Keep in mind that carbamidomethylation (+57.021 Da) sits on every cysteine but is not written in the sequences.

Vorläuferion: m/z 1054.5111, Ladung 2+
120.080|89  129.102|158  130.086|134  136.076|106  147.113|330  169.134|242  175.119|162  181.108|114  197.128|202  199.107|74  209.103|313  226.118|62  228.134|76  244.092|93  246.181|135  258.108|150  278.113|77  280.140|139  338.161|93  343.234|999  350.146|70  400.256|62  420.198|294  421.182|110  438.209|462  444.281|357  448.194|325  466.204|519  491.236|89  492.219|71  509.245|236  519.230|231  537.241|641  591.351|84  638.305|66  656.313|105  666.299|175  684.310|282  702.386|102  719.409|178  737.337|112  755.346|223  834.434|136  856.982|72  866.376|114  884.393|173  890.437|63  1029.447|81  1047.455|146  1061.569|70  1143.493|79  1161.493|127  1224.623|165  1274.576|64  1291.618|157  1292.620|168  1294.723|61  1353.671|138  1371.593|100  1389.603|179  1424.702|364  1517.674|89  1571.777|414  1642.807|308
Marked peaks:
* 147.11 = y1 +K
* 246.18 = y2 +V
* 343.23 = y3 +P
* 444.28 = y4 +T
* 591.35 = y5 +F
* 719.41 = y6 +Q
* 834.43 = y7 +D
* 1061.57 = y9 +NL
* 1224.62 = y10 +Y
* 1353.67 = y11 +Q[Deamidated]
* 1424.70 = y12 +A
* 1571.78 = y13 +F
* 1642.81 = y14 +A
* 890.44 = y15^2 +H
* 258.11 = b3 +EGA
* 466.20 = b5 +AH
* 537.24 = b6 +A
* 684.31 = b7 +F
* 755.35 = b8 +A
* 884.39 = b9 +Q[Deamidated]
* 1047.46 = b10 +Y
* 1161.49 = b11 +N
* 1274.58 = b12 +L
* 1389.60 = b13 +D
* 1517.67 = b14 +Q
* 129.10 = y1-H2O
* 130.09 = y1-NH3
* 702.39 = y6-NH3
* 448.19 = b5-H2O
* 519.23 = b6-H2O
* 666.30 = b7-H2O
* 737.34 = b8-H2O
* 866.38 = b9-H2O
* 1029.45 = b10-H2O
* 1143.49 = b11-H2O
* 1371.59 = b13-H2O
* 438.21 = a5
* 509.25 = a6
* 656.31 = a7
* 169.13 = int. PV-CO
* 181.11 = int. AH-CO
* 197.13 = int. PV
* 199.11 = int. TP
* 209.10 = int. AH
* 228.13 = int. NL
* 244.09 = int. DQ
* 278.11 = int. YN
* 280.14 = int. AAH
* 120.08 = immonium F
* 136.08 = immonium Y
Top candidate: EGAAHAFAQ[Deamidated]YNLDQFTPVK
Conf.: 0.99
Lower-ranked matches: -
Formula: C96H138N24O30 | Calculated mass: 2107.0011 Da | Mass error: +3.1 ppm | Matched intensity: 87% | Cleavages seen: 16 of 18 | Organism: Homo sapiens | Precursor neutral mass: 2107.008 Da | Residues the ladder does not order: E1-A3

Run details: The analysed material came from Homo sapiens. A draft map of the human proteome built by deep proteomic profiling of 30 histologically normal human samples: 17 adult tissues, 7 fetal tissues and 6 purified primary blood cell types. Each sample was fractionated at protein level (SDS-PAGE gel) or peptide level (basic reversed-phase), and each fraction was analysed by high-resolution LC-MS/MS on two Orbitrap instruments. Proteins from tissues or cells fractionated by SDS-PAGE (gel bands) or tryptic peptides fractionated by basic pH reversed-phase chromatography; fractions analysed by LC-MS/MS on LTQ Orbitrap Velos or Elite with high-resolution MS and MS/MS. The sample: clinical group: histologically normal; time: fetal; material: brain; extract: basic reversed-phase peptide fractionation; method: basic reversed-phase fractionation, LTQ Orbitrap Elite; fraction: 24. The protein sample was treated with trypsin for digestion. Precursor fragmentation: HCD.